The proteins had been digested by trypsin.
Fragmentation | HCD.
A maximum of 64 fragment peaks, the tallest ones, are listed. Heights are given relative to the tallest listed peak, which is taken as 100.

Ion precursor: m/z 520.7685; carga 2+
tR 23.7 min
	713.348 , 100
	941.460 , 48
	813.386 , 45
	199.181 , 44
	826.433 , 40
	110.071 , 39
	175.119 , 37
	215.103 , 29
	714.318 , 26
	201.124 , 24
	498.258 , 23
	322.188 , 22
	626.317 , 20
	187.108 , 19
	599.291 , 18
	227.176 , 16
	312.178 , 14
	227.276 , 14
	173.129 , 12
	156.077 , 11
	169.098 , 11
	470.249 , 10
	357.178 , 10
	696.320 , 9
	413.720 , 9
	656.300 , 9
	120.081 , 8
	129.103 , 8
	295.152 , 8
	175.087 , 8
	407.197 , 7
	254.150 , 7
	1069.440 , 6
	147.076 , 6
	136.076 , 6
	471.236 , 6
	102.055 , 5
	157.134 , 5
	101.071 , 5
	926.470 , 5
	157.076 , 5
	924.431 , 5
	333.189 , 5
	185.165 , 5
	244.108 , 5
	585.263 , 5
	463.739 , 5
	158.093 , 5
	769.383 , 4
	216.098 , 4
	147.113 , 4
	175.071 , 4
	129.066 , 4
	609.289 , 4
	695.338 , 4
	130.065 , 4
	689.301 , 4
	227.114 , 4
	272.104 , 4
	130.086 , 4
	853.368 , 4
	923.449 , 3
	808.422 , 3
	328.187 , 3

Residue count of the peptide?
Number of residues: 8.

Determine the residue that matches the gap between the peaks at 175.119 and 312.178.
They sit 137.059 apart, and that matches histidine (H) (residue mass 137.059).

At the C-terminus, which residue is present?
R, that is, arginine.

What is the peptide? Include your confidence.
1. VDISQWHR (confidence 99%)

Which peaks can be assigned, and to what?
175.119 = y1+; 312.178 = y2+; 498.258 = y3+; 626.317 = y4+; 713.348 = y5+; 357.178 = y5++; 826.433 = y6+; 413.720 = y6++; 941.460 = y7+; 471.236 = y7++; 215.103 = b2+; 328.187 = b3+; 158.093 = y1-NH3+; 295.152 = y2-NH3+; 609.289 = y4-NH3+; 695.338 = y5-H2O+; 696.320 = y5-NH3+; 808.422 = y6-H2O+; 923.449 = y7-H2O+; 924.431 = y7-NH3+; 187.108 = a2+; 173.129 = internal IS-CO; 201.124 = internal IS; 216.098 = internal SQ; 101.071 = imm(Q); 110.071 = imm(H)

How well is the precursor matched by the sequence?
Error in ppm: +2.4 (calculated m/z 520.7672).

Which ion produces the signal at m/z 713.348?
The annotation at m/z 713.348 is y5+, which stands for the last 5 residues (SQWHR), charge 1+.

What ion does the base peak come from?
You are looking at y5+ at m/z 713.348, which corresponds to the last 5 residues (SQWHR), charge 1+.